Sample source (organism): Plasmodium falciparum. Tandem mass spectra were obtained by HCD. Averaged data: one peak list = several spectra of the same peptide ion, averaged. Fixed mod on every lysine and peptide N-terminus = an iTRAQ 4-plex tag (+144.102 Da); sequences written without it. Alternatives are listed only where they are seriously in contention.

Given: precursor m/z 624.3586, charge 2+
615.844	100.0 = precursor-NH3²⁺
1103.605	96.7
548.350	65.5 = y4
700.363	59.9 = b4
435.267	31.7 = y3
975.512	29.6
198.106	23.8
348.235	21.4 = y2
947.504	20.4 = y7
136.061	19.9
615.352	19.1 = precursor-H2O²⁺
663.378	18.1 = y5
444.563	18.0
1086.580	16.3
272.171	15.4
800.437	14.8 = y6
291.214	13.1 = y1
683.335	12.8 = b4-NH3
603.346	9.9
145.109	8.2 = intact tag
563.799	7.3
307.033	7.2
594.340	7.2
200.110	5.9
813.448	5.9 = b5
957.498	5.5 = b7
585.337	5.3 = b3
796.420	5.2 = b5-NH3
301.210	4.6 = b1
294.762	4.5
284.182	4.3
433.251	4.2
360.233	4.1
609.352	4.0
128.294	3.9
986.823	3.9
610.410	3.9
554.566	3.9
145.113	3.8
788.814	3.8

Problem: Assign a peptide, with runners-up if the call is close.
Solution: RFHDISGK (99%)